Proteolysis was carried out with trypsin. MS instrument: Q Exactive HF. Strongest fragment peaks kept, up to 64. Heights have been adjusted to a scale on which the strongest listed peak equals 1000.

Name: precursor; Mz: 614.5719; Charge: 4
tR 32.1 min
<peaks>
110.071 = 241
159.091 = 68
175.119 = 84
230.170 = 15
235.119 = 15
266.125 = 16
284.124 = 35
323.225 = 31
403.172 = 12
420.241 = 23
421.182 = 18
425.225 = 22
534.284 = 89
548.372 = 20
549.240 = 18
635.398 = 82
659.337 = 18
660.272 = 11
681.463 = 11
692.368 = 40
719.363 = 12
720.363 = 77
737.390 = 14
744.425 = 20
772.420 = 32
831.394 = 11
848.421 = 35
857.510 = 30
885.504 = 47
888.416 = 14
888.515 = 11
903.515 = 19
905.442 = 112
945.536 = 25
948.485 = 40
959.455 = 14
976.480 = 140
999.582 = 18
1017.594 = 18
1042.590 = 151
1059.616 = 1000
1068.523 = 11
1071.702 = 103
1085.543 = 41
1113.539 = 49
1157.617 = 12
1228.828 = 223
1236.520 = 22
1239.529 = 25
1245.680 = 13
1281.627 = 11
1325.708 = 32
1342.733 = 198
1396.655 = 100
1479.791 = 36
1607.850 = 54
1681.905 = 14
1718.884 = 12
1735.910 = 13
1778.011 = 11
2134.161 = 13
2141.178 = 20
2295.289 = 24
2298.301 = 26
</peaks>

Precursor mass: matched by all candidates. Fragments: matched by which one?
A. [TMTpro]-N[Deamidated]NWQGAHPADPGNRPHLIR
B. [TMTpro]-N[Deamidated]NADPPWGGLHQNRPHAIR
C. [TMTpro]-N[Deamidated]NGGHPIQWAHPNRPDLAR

A

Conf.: probable, 85%
Other candidates: [TMTpro]-NN[Deamidated]WQGAHPADPGNRPHLIR (outside chance, 10%)
Fragment matches (best match): 110.07 H immonium, 159.09 W immonium, 175.12 y_1, 235.12 int HP, 266.13 int GAH, 284.12 int PAD, 420.24 b_1, 421.18 int HPAD, 425.23 int PGNR, 534.28 b_2, 635.40 y_5, 659.34 int PGNRPH, 692.37 a_3, 720.36 b_3, 831.39 b_4-NH3, 848.42 b_4, 888.42 b_5-NH3, 888.52 y_7-NH3, 905.44 b_5, 945.54 y_8-NH3, 948.49 a_6, 976.48 b_6, 1042.59 y_9-NH3, 1059.62 y_9, 1085.54 a_7, 1113.54 b_7, 1157.62 y_10-NH3, 1245.68 y_11, 1281.63 b_9, 1325.71 y_12-NH3, 1342.73 y_12, 1396.66 b_10, 1479.79 y_13, 1607.85 y_15, 1718.88 y_16-NH3, 1735.91 y_16